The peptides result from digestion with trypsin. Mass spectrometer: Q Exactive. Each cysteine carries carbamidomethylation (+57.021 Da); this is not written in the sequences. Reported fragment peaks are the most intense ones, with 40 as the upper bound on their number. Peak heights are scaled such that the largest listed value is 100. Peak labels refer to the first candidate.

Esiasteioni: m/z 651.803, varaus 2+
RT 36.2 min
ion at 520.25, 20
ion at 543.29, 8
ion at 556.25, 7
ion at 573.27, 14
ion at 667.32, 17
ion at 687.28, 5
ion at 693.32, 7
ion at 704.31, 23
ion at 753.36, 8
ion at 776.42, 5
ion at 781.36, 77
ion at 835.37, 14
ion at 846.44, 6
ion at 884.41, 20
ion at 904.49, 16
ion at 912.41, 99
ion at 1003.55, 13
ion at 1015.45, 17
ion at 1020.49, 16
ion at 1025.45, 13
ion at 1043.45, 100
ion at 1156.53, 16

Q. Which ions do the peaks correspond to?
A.
b5	520.25
b6 +F	667.32
b7 +N	781.36
b8 +M	912.41
b9 +M	1043.45
b10 +L	1156.53
a8	884.41
a9	1015.45
int PDVFN	573.27
int PDVFNM	704.31

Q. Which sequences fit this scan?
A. AHPDVFNMMLQ (almost certain)

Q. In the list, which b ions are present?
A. b5, b6, b7, b8, b9 and b10.